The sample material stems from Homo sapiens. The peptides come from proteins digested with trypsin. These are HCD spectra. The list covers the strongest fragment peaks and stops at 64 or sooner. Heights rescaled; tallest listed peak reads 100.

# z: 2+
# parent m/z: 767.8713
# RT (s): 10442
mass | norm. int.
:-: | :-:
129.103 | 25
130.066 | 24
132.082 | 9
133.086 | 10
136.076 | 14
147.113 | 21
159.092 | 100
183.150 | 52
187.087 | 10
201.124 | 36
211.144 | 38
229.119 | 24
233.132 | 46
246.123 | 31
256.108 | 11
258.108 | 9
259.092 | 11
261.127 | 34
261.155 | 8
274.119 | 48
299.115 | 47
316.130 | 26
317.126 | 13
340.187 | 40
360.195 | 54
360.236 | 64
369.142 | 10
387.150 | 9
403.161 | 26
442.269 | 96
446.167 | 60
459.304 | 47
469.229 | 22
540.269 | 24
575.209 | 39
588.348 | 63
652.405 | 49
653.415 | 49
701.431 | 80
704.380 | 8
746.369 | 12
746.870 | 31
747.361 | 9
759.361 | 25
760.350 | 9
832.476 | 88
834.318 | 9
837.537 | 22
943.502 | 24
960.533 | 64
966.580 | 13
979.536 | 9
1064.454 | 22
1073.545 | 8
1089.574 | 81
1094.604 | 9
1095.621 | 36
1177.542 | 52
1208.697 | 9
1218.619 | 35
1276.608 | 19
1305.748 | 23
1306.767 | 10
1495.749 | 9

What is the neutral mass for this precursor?
1533.728 Da [(m/z − 1.00728) × 2].

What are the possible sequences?
[Carbamyl]-SWEEQMIEVGRK - almost certain

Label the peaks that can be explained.
159.09 (imm W), 832.48 (y7), 1089.57 (y9), 701.43 (y6), 960.53 (y8), 360.24 (y3), 588.35 (y5), 446.17 (b3), 299.12 (b2-H2O), 459.30 (y4), 575.21 (b4), 201.12 (internal EV-CO), 1218.62 (y10), 316.13 (internal WE), 759.36 (p-NH3 2+), 129.10 (y1-H2O), 229.12 (internal EV), 943.50 (y8-NH3), 147.11 (y1), 317.13 (b2), 259.09 (internal EE), 369.14 (internal EEQ-H2O), 258.11 (internal EQ), 387.15 (internal EEQ), 834.32 (b6)

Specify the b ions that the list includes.
b2, b3, b4 and b6.